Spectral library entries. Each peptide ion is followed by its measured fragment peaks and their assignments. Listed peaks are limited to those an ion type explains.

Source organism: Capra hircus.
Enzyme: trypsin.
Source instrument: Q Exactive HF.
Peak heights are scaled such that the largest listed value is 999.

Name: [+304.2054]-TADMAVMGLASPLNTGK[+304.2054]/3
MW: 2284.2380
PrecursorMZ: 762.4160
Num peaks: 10
104.053 382 immonium M
305.211 317 whole tag
451.315 272 y1
508.336 205 y2
592.323 493 b3
723.370 362 b4
794.403 999 b5
893.468 826 b6
933.570 218 y6
1081.542 325 b8
Conf.: 0.99

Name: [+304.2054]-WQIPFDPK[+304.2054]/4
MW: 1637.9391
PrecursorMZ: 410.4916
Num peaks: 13
101.071 176 immonium Q
159.091 504 immonium W
217.134 609 internal PF-CO
245.130 151 internal PF
274.688 659 y2^2+
305.209 556 whole tag
360.157 516 internal PFD
451.316 851 y1
463.299 157 a1
491.290 419 b1
548.369 999 y2
619.345 766 b2
732.435 148 b3
Conf.: 0.98

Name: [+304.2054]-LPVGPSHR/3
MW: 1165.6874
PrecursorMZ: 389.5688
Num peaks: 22
110.071 192 immonium H
158.093 72 y1-NH3
169.134 360 internal PV-CO
175.119 388 y1
197.129 73 internal PV
225.098 33 internal SH
248.635 77 y4^2+
254.152 44 internal PVG
277.144 50 y5^2+
295.152 59 y2-NH3
312.177 59 y2
379.173 37 internal GPSH
399.211 137 y3
418.293 999 b1
479.238 48 y4-NH3
496.265 169 y4
535.272 30 y5-H2O
536.258 121 y5-NH3
553.284 675 y5
635.331 37 y6-NH3
652.352 221 y6
749.403 91 y7
Conf.: 0.99

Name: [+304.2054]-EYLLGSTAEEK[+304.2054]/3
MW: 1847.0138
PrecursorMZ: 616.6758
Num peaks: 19
102.055 121 immonium E
136.076 235 immonium Y
155.082 59 internal TA-H2O
173.092 201 internal TA
201.087 101 internal AE
434.250 705 b1
451.315 289 y1
562.343 75 y2-H2O
569.322 242 a2
580.360 205 y2
597.315 999 b2
682.402 179 a3
691.399 77 y3-H2O
709.403 233 y3
710.400 993 b3
780.430 73 y4
823.482 173 b4
880.508 123 b5
949.529 93 b6-H2O
Conf.: 0.99

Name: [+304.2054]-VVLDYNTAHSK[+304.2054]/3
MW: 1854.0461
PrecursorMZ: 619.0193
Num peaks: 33
110.071 999 immonium H
136.076 452 immonium Y
198.088 53 internal NT-H2O
209.103 59 internal AH
216.098 30 internal NT
225.099 67 internal HS
229.118 55 internal LD
278.113 64 internal YN
305.209 146 whole tag
328.187 71 internal VLD
329.201 99 y3-H2O^2+
338.206 160 y3^2+
373.725 28 y4^2+
376.284 77 a1
404.277 568 b1
451.314 200 y1
475.352 37 a2
503.346 377 b2
520.336 30 y2-H2O
538.346 438 y2
616.430 144 b3
657.394 36 y3-H2O
675.406 229 y3
731.457 523 b4
746.443 54 y4
847.494 34 y5
866.524 32 a5
894.520 112 b5
961.529 36 y6
1008.561 103 b6
1091.585 50 b7-H2O
1109.613 28 b7
1180.645 33 b8
Conf.: 0.99

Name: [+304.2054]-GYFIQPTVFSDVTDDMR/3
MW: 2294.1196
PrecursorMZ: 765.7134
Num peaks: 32
101.071 283 immonium Q
136.075 121 immonium Y
158.092 49 y1-NH3
171.113 156 internal PT-CO
175.119 205 y1
181.097 289 internal PT-H2O
199.108 134 internal PT
242.150 66 internal IQ
280.164 94 internal PTV-H2O
289.133 66 y2-NH3
298.176 42 internal PTV
305.209 73 whole tag
306.159 781 y2
350.134 58 internal FSD
362.230 273 b1
421.186 169 y3
497.299 275 a2
525.293 730 b2
637.259 87 y5
644.367 302 a3
672.361 999 b3
736.328 209 y6
757.458 78 a4
785.445 298 b4
851.356 93 y7
913.503 249 b5
938.385 173 y8
1085.454 197 y9
1184.525 60 y10
1285.555 45 y11
1382.631 75 y12
1383.629 97 y12 iso1
Conf.: 0.99